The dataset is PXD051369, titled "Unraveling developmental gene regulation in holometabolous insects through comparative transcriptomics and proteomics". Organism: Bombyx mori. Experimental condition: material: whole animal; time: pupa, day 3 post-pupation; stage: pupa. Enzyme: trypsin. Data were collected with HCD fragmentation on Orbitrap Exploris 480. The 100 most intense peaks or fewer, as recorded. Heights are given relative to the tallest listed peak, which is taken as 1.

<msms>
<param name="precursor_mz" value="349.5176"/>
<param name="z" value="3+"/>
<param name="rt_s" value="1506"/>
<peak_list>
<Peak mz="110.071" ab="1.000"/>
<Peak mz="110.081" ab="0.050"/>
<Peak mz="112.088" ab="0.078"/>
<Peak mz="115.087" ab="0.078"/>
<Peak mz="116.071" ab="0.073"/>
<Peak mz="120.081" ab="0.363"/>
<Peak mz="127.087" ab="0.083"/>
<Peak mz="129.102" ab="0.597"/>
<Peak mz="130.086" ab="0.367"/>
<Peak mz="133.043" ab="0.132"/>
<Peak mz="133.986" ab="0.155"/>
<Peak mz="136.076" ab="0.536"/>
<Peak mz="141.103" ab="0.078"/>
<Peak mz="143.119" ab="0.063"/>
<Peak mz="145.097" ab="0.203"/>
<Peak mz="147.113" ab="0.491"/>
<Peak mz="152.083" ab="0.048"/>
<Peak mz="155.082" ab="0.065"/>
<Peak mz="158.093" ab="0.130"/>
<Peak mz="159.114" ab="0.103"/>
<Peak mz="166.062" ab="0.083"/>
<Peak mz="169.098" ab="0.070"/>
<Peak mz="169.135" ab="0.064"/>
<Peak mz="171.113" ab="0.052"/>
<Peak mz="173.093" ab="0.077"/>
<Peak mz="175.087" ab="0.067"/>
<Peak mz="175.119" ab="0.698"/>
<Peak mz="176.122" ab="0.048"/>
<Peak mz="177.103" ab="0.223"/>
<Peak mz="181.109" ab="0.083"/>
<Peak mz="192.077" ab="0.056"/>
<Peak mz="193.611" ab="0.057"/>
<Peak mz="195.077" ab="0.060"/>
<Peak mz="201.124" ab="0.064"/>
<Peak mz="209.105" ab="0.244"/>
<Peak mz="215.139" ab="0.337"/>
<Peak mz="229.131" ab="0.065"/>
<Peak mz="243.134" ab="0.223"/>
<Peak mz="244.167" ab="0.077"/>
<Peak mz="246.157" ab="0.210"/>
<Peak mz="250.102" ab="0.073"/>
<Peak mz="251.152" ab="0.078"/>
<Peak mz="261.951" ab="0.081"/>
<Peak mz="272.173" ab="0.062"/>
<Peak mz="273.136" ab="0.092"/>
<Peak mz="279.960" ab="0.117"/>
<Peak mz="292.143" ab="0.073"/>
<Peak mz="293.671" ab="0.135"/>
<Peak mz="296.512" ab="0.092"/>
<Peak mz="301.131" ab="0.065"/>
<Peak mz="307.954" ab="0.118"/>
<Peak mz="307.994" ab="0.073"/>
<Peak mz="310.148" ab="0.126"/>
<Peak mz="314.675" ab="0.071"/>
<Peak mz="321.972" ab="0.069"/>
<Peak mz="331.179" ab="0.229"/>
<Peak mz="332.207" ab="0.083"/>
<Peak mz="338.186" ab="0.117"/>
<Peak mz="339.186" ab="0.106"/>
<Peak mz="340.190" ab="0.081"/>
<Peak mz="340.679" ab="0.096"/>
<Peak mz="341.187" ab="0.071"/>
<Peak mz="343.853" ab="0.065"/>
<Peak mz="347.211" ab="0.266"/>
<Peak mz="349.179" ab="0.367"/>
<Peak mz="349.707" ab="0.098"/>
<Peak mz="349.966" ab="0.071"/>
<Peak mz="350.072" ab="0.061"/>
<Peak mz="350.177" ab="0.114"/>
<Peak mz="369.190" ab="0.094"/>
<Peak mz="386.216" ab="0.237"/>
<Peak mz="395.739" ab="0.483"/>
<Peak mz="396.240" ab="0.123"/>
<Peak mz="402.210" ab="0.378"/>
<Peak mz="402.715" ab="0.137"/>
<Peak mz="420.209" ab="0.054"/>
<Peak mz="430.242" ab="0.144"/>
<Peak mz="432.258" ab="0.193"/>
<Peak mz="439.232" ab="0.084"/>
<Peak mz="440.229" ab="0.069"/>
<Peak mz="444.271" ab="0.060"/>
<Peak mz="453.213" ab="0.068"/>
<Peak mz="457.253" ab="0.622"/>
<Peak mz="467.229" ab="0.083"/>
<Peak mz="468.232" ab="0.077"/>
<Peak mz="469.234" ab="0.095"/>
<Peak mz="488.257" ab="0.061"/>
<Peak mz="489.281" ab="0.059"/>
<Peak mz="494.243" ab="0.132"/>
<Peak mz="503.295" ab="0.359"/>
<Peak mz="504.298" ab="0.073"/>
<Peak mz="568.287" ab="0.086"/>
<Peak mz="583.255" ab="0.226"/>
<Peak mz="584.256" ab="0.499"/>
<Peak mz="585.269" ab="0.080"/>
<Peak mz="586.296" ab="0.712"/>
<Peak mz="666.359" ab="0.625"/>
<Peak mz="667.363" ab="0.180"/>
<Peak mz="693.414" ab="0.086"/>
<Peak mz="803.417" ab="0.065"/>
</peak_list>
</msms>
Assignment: ATAHYASVAR
Est. probability: 99%
Mods: none
Chemical formula: C45H71N15O14
Precursor error: +0.5 ppm
Intensity explained: 31%
Backbone bonds with an ion: 8 of 9
Order not fixed by the main ion series: S7-V8
Assigned peaks: {"175.12": "y(1) +R", "246.16": "y(2) +A", "432.26": "y(4) +SV", "503.30": "y(5) +A", "666.36": "y(6) +Y", "803.42": "y(7) +H", "402.21": "y(7)++", "488.26": "y(9)++ +TA", "173.09": "b(2) +AT", "158.09": "y(1)-NH3", "229.13": "y(2)-NH3", "155.08": "b(2)-H2O", "145.10": "a(2)", "110.07": "immonium H", "112.09": "immonium R-NH3", "136.08": "immonium Y", "176.12": "y(1) isotope", "402.72": "y(7)++ isotope", "504.30": "y(5) isotope", "667.36": "y(6) isotope"}